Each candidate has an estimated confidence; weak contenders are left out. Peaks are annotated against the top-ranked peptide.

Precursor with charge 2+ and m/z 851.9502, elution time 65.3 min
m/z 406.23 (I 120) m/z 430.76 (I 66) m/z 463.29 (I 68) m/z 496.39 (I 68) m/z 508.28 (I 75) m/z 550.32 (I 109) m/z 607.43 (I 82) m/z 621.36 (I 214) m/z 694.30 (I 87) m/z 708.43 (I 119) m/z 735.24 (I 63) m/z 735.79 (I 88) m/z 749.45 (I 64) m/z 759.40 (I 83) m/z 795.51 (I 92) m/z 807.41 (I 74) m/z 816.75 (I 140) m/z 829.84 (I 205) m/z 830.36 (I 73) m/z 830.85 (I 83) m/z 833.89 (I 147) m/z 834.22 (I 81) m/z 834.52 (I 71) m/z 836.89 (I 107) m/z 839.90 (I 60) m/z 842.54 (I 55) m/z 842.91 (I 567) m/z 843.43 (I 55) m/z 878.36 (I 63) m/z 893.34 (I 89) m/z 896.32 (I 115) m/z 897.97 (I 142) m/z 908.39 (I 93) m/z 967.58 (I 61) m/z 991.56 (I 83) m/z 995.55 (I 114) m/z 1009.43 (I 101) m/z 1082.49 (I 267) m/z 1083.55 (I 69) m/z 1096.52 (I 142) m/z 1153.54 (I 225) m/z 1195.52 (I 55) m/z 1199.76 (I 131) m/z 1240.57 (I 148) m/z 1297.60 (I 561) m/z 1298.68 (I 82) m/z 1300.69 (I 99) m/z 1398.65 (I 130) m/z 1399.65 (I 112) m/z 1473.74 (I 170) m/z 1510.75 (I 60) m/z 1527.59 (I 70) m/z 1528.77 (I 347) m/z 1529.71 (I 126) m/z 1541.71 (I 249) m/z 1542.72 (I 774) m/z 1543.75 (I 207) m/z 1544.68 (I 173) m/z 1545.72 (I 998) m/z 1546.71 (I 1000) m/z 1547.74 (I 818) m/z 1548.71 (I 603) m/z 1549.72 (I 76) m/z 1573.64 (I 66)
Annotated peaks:
- 607.43: y5+
- 694.30: y6+ +S
- 807.41: y7+ +L
- 908.39: y8+ +T
- 995.55: y9+ +S
- 1082.49: y10+ +S
- 1240.57: y12+ +SA
- 1297.60: y13+ +G
- 406.23: b1+ +[TMTpro]-T
- 463.29: b2+ +G
- 621.36: b4+ +SA
- 708.43: b5+ +S
- 795.51: b6+ +S
- 896.32: b7+ +T
- 1009.43: b8+ +L
- 1096.52: b9+ +S
- 1300.69: b11+ +GF
- 1528.77: b13+ +VE
- 878.36: b7-H2O+
- 991.56: b8-H2O+
- 1510.75: b13-H2O+
- 550.32: b3+ or y4+
- 1153.54: y11+ or b10+
- 842.91: parent-H2O++
- 1083.55: y10+ iso1
- 1298.68: y13+ iso1
- 1529.71: b13+ iso1
Peptide call: [TMTpro]-TGSASSTLSGFVER [near certain]
Modified residues: a TMTpro tag on the N-terminus | Formula: C66[13C]7H120N18[15N]2O26 | Precursor mass error: +0.0 ppm | Matched intensity: 36% | Protein: Putative transcriptional regulator (KY5_1389c, A0A291Q4I0) | Location: 89-102 | Measured neutral mass: 1701.886 Da | Residues whose order the peaks leave open: S3-A4, G10-F11, V12-E13

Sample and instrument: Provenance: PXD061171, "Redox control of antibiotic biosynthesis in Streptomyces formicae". Source species: Streptomyces formicae. Sample conditions: material: whole-cell biomass; medium: SFM agar; time: 5 days growth. Enzyme: trypsin. For these measurements the instrument was Orbitrap Eclipse and fragmentation was done by CID. Fragments were measured at unit resolution, so match them within 0.5 m/z.